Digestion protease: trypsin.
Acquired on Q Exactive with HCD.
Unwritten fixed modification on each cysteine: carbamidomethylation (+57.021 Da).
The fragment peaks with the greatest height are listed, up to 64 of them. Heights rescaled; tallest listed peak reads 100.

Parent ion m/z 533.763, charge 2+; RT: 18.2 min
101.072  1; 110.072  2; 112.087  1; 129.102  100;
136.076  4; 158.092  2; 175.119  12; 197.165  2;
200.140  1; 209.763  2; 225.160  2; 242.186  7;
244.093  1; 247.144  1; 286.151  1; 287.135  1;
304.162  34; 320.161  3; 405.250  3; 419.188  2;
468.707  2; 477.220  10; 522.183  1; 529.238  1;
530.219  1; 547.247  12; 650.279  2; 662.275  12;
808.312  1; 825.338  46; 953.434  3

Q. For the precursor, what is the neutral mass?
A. A neutral mass of 1065.511 Da follows from (m/z − 1.00728) × 2.

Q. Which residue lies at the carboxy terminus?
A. Arginine [R].

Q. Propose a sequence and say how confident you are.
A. LKYDQDER
Assignment confidence: almost certain

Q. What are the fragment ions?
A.
m/z 101.072: Imm-Q
m/z 112.087: Imm-R-NH3
m/z 136.076: Imm-Y
m/z 158.092: y1-NH3+
m/z 175.119: y1+
m/z 225.160: b2-NH3+
m/z 242.186: b2+
m/z 244.093: DQ internal
m/z 286.151: y2-H2O+
m/z 287.135: y2-NH3+
m/z 304.162: y2+
m/z 405.250: b3+
m/z 419.188: y3+
m/z 468.707: y7-NH3++
m/z 477.220: y7++
m/z 522.183: YDQD internal
m/z 529.238: y4-H2O+
m/z 530.219: y4-NH3+
m/z 547.247: y4+
m/z 662.275: y5+
m/z 808.312: y6-NH3+
m/z 825.338: y6+
m/z 953.434: y7+

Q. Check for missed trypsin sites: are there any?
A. 1 skipped, after K2.